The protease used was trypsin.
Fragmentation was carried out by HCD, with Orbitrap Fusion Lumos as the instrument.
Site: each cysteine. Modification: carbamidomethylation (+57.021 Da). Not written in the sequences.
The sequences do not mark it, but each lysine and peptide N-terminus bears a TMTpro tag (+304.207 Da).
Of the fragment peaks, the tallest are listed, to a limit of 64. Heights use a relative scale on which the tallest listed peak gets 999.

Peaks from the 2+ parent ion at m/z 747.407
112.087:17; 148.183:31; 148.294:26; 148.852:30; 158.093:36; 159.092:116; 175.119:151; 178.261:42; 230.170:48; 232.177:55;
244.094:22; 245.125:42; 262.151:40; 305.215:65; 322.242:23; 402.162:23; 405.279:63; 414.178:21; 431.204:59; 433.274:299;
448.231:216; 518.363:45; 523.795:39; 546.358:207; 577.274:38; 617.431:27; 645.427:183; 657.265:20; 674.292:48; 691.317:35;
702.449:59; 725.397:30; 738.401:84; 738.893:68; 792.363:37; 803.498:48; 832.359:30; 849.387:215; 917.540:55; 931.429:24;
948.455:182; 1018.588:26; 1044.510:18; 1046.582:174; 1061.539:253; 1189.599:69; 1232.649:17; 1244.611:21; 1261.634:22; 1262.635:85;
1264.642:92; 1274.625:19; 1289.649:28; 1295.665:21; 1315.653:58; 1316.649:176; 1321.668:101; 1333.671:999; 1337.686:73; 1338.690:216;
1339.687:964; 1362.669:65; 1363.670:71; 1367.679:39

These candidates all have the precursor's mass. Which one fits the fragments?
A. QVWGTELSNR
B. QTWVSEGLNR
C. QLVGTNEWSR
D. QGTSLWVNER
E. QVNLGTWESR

C fits best.

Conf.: 0.99
Ion assignments:
112.087: imm R-NH3
158.093: y1-NH3
159.092: imm W
175.119: y1
244.094: internal NE
245.125: y2-NH3
262.151: y2
305.215: whole tag
402.162: internal GTNE
405.279: a1
431.204: y3-NH3
433.274: b1
448.231: y3
518.363: a2
546.358: b2
577.274: y4
617.431: a3
645.427: b3
674.292: y5-NH3
691.317: y5
702.449: b4
738.401: parent-H2O++
738.893: parent-NH3++
792.363: y6
803.498: b5
832.359: y7-NH3
849.387: y7
917.540: b6
931.429: y8-NH3
948.455: y8
1018.588: a7
1044.510: y9-NH3
1046.582: b7
1061.539: y9